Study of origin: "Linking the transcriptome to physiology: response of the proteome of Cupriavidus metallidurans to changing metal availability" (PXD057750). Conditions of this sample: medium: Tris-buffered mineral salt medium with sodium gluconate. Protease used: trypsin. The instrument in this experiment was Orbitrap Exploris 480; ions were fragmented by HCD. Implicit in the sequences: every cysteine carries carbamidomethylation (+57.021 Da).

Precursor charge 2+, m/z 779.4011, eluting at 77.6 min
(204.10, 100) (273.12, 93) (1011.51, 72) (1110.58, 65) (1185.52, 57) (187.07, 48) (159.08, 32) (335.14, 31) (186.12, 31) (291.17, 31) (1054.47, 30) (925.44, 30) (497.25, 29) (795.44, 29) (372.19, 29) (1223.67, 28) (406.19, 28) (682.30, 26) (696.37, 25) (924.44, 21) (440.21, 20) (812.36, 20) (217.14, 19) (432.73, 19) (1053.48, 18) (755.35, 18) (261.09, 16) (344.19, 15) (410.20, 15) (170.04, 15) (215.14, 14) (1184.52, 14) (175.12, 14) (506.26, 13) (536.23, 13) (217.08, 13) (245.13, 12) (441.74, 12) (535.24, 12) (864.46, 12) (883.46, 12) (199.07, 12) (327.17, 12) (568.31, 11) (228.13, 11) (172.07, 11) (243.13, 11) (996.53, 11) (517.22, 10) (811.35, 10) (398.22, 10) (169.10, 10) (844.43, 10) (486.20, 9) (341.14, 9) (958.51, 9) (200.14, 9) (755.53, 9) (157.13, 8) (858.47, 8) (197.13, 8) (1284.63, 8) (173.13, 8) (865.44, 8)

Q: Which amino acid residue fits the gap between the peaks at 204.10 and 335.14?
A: The residue mass of methionine (M) is 131.04, which matches the gap of 131.04.

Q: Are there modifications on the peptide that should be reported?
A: No.

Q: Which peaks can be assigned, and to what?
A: y2 (204.10); y3 (335.14); b3 (228.13); b6 (568.31); b7 (696.37); b8 (795.44); b8(2+) (398.22); b10 (1011.51); b10(2+) (506.26); b11 (1110.58); b12 (1223.67); y2-NH3 (187.07); y8-H2O (844.43); b9-H2O (864.46); b9-NH3 (865.44); b9-H2O(2+) (432.73); b10-H2O(2+) (497.25); a3 (200.14); int PDQ (341.14); int PDQV (440.21)

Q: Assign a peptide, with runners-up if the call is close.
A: AGVKPDQVSEVIMGQ [confident, 99%]

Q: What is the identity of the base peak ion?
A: That's y2 at m/z 204.10, in other words the last 2 residues (GQ), charge 1+.

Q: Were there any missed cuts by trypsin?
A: No missed cleavages.

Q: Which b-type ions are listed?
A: b3, b6, b7, b8, b10, b11 and b12.

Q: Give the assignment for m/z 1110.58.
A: That's b11 at m/z 1110.58, in other words the first 11 residues (AGVKPDQVSEV), charge 1+.